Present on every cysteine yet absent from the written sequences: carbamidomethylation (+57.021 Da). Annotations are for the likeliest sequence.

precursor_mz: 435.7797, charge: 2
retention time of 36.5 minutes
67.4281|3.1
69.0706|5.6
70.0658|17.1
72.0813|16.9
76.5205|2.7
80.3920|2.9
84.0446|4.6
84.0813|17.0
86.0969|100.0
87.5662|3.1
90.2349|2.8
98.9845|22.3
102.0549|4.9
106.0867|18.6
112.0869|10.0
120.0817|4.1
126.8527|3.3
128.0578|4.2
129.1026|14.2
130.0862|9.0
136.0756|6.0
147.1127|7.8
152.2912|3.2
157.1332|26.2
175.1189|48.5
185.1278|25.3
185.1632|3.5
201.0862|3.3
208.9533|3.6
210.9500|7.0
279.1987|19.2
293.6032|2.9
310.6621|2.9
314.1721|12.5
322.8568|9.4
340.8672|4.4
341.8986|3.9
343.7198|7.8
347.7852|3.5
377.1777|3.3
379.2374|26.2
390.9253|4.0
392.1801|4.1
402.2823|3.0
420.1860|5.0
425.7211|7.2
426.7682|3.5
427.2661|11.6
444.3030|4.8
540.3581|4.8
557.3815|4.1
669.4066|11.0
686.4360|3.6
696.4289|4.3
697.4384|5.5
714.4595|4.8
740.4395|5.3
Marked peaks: 175.1189 -> y1 +R; 444.3030 -> y3 +IR; 557.3815 -> y4 +L; 279.1987 -> y4 2+; 686.4360 -> y5 +E; 343.7198 -> y5 2+; 379.2374 -> y6 2+ +A; 185.1278 -> b2 +IA; 314.1721 -> b3 +E; 696.4289 -> b6 +LIR; 540.3581 -> y4-NH3; 669.4066 -> y5-NH3; 740.4395 -> y6-NH3; 157.1332 -> a2; 426.7682 -> precursor-H2O 2+; 427.2661 -> precursor-NH3 2+; 201.0862 -> internal AE; 84.0446 -> imm. E-H2O; 86.0969 -> imm. L/I; 102.0549 -> imm. E; 112.0869 -> imm. R-NH3
Proposed sequence: IAELIRR, 99%
Monoisotopic mass: 869.5447 Da
Mass error: +0.2 ppm
Share of listed intensity explained: 59%
Backbone bonds with an ion: 5 of 6
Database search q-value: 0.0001
Protein: Betaine-aldehyde dehydrogenase (BATR1942_13345, A0ABM5M0A5)
Taxon: Bacillus atrophaeus
Neutral mass: 869.545 Da
Order not shown by the fragments: I5-R6

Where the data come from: Organism of origin: Bacillus atrophaeus ATCC 9372. Peptides were produced with trypsin as the protease. Tandem mass spectra were obtained on Q Exactive HF.